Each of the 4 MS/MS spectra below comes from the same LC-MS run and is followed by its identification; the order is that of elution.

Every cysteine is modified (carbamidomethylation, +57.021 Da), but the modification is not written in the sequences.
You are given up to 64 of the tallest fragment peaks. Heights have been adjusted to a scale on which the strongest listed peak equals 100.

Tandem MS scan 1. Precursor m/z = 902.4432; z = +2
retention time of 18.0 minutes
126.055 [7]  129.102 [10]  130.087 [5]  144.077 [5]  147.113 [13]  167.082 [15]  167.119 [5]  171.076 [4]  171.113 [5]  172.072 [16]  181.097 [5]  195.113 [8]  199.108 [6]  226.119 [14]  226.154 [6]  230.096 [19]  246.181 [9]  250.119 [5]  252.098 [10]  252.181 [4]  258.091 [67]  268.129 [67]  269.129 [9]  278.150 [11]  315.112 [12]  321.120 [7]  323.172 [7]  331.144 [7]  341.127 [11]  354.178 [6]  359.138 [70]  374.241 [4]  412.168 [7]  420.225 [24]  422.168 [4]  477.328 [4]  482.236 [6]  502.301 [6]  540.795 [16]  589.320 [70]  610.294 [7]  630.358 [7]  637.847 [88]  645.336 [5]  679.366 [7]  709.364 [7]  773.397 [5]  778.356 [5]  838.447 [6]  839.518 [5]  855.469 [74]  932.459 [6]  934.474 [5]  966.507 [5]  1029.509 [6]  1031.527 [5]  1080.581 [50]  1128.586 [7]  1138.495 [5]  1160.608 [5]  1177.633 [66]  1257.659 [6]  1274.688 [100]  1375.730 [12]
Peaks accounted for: 147.113 y1 +K, 246.181 y2 +V, 374.241 y3 +Q, 502.301 y4 +Q, 630.358 y5 +Q, 855.469 y7 +PQ, 1080.581 y9 +PQ, 540.795 y9 2+, 1177.633 y10 +P, 589.320 y10 2+, 1274.688 y11 +P, 637.847 y11 2+, 1375.730 y12 +T, 172.072 b1 +(carb)-Q, 129.102 y1-H2O, 130.087 y1-NH3, 838.447 y7-NH3, 966.507 y8-NH3, 1160.608 y10-NH3, 1257.659 y11-NH3, 679.366 y12-H2O 2+, 252.098 b2-NH3, 144.077 a1, 167.119 int. PP-CO, 171.113 int. TP-CO, 181.097 int. TP-H2O, 195.113 int. PP, 199.108 int. TP, 226.119 int. PQ, 230.096 int. PC-CO, 258.091 int. PC, 323.172 int. PPQ, 341.127 int. PCT-H2O, 354.178 int. QPQ, 359.138 int. PCT, 420.225 int. PPPQ, 482.236 int. QPQQ, 610.294 int. PQQQQ, 645.336 int. PPPQPQ, 709.364 int. PQQQQV
Suggested sequence: (carb)-QPCTPPPQPQQQQVK [very high]
Precursor error: -0.8 ppm | Protein's organism: Homo sapiens

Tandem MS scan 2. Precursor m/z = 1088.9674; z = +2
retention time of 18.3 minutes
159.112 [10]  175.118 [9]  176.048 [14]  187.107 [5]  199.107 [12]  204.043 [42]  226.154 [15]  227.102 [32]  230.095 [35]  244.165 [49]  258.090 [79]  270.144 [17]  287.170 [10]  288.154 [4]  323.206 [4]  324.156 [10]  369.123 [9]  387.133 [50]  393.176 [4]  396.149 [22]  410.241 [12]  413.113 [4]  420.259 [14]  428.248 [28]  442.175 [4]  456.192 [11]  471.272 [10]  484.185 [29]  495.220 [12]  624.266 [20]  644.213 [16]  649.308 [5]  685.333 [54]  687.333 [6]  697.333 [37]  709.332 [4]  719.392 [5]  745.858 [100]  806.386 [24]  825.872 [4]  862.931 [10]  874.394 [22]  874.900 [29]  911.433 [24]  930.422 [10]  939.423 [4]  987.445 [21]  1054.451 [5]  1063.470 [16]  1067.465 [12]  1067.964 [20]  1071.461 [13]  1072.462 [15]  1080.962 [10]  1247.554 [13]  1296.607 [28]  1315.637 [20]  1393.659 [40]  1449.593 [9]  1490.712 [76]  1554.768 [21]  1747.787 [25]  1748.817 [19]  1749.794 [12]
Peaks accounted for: 244.165 y2 +PK, 428.248 y4 +PS, 685.333 y6 +PC, 911.433 y8 +PE, 1071.461 y9 +C, 1296.607 y11 +PK, 1393.659 y12 +P, 697.333 y12 2+, 1490.712 y13 +P, 745.858 y13 2+, 825.872 y14 2+ +C, 1747.787 y15 +P, 874.394 y15 2+, 987.445 y17 2+ +PE, 204.043 b1 +(carb)-C, 226.154 y2-H2O, 410.241 y4-H2O, 176.048 a1, 199.107 int. PE-CO, 227.102 int. PE, 230.095 int. PC-CO, 258.090 int. PC, 323.206 int. PPK, 324.156 int. PEP, 369.123 int. EPC-H2O, 387.133 int. EPC, 420.259 int. PPPK, 442.175 int. PCPS, 484.185 int. PEPC, 709.332 int. PPKCPE, 874.900 y15 2+ isotope, 1072.462 y9 isotope
Suggested sequence: (carb)-CPEPCPPPKCPEPCPSPK [very high]
Precursor error: -0.3 ppm | Protein's organism: Homo sapiens

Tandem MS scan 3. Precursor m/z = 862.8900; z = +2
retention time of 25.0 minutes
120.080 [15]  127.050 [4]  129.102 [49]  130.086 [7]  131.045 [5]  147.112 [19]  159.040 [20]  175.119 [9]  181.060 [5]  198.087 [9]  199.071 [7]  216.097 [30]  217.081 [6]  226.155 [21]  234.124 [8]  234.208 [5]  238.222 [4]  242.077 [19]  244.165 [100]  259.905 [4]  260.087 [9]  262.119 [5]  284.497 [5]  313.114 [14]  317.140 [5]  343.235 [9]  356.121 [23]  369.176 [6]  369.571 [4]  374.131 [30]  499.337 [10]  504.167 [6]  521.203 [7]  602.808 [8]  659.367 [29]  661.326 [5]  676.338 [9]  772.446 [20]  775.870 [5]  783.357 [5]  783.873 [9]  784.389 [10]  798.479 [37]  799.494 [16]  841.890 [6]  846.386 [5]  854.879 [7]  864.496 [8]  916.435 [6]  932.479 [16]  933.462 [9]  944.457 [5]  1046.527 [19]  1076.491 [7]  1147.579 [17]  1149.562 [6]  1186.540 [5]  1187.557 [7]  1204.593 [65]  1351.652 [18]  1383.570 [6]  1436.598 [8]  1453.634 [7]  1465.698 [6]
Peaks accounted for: 147.112 y1 +K, 244.165 y2 +P, 343.235 y3 +V, 499.337 y4 +R, 659.367 y5 +C, 772.446 y6 +I, 932.479 y7 +C, 1046.527 y8 +N, 1147.579 y9 +T, 1204.593 y10 +G, 602.808 y10 2+, 1351.652 y11 +F, 676.338 y11 2+, 1465.698 y12 +N, 783.873 y13 2+ +T, 159.040 b1 +(carb)-D, 260.087 b2 +T, 374.131 b3 +N, 521.203 b4 +F, 129.102 y1-H2O, 130.086 y1-NH3, 226.155 y2-H2O, 1187.557 y10-NH3, 242.077 b2-H2O, 356.121 b3-H2O, 504.167 b4-NH3, 131.045 a1, 198.087 int. TN-H2O, 216.097 int. TN, 234.124 int. NF-CO, 262.119 int. NF, 317.140 int. CR, 120.080 Imm-F
Suggested sequence: (carb)-DTNFGTNCICRVPK [high]
Precursor error: -6.7 ppm | Protein's organism: Homo sapiens

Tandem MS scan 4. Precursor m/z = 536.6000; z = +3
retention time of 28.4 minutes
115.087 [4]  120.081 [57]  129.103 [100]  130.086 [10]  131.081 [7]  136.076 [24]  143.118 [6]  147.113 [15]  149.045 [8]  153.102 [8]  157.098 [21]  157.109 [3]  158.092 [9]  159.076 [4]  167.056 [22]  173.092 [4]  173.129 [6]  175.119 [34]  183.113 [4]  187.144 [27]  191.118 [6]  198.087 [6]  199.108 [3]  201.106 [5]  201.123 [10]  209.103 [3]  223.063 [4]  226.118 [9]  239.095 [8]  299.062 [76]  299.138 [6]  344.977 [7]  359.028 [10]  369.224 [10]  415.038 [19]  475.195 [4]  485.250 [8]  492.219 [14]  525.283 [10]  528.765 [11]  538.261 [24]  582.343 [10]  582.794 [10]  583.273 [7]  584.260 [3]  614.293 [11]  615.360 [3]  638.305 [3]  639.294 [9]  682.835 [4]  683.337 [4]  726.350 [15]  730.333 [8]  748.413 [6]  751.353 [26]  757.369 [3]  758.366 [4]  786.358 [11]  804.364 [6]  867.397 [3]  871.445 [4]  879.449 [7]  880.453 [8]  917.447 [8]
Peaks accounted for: 175.119 y1 +R, 485.250 y3 +YF, 614.293 y4 +E, 751.353 y5 +H, 879.449 y6 +K, 525.283 y8 2+ +GL, 582.794 y9 2+ +D, 682.835 y11 2+ +AE, 726.350 y12 2+ +S, 157.098 b1 +(carb)-I, 157.109 y1-H2O, 158.092 y1-NH3, 299.138 y4-NH3 2+, 638.305 y10-H2O 2+, 226.118 b2-H2O, 129.103 a1, 131.081 int. SA-CO, 159.076 int. SA, 120.081 Imm-F, 136.076 Imm-Y, 683.337 y11 2+ isotope, 880.453 y6 isotope
Suggested sequence: (carb)-ISAEDGLKHEYFR [very high]
Precursor error: +2.6 ppm

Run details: Sample origin: Homo sapiens. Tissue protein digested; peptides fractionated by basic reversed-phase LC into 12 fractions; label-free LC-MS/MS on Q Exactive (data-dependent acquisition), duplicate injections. Conditions of this sample: material: lung tissue; clinical group: lung squamous cell carcinoma tumor; method: label-free LC-MS/MS, Q Exactive, basic reversed-phase fractionation; fraction: bRPLC fraction 01. Proteins were digested with trypsin. Tandem mass spectra were obtained by HCD.